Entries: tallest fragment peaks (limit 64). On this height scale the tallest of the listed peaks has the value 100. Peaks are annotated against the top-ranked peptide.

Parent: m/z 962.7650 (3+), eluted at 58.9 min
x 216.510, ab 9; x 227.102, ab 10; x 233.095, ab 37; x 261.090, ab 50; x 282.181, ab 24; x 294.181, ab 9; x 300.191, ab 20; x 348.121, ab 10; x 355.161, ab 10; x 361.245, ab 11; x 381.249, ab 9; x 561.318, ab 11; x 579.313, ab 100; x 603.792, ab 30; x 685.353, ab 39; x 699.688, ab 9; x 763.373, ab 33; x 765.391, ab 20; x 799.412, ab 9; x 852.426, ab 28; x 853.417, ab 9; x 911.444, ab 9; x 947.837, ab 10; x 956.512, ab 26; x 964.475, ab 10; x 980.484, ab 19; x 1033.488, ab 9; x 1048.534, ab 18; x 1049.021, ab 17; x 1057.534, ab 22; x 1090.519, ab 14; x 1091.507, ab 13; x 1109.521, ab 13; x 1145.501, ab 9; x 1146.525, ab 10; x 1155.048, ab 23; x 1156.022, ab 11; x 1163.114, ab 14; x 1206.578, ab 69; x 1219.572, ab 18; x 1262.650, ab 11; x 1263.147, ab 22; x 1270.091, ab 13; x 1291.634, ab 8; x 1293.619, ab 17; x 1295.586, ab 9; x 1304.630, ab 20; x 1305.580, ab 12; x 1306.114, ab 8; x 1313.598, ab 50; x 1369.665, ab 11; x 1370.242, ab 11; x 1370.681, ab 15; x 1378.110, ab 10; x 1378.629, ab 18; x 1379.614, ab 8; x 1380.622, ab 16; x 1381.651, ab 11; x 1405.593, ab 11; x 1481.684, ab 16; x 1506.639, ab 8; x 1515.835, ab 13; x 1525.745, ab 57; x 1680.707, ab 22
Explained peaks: 294.181 -> y2 +FK, 579.313 -> y5 +PST, 765.391 -> y6 +W, 852.426 -> y7 +S, 980.484 -> y8 +Q, 1109.521 -> y9 +E, 1206.578 -> y10 +P, 603.792 -> y10^2+, 1293.619 -> y11 +S, 1380.622 -> y12 +S, 1481.684 -> y13 +T, 911.444 -> y16^2+ +RLA, 1033.488 -> y18^2+ +ED, 1090.519 -> y19^2+ +N, 1155.048 -> y20^2+ +E, 1219.572 -> y21^2+ +E, 1270.091 -> y22^2+ +T, 1313.598 -> y23^2+ +S, 1378.110 -> y24^2+ +E, 261.090 -> b2 +ME, 348.121 -> b3 +S, 1405.593 -> b12, 1506.639 -> b13 +T, 1680.707 -> b15 +SS, 1091.507 -> y9-H2O, 1146.525 -> y20-NH3^2+, 233.095 -> a2, 227.102 -> int. PE, 355.161 -> int. PEQ
Proposed sequence: MESTEENEDRLATSSPEQSWPSTFK
ID confidence: 0.99
Molecular formula: C121H184N32O48S; Calculated monoisotopic mass: 2885.2661 Da; Precursor error: +2.4 ppm; Intensity explained: 55%; Backbone bonds with an ion: 18 of 24; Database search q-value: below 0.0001; From protein: Protein PML (Pml, Q60953); Location: 501-525; Protein's organism: Mus musculus; Order not fixed by the main ion series: E8-D9, R10-A12, P21-T23, F24-K25

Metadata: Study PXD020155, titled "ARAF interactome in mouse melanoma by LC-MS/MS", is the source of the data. Sample origin: Mus musculus. Conditions of this sample: strain: NRAS-mutated mouse melanoma cells; material: cultured melanoma cells; medium: HAM F-12 with 10% fetal bovine serum; extract: anti-ARAF immunoprecipitation, on-bead tryptic digest. Enzymatic digestion was performed using trypsin. Fragment spectra were generated by HCD and measured on Q Exactive HF-X.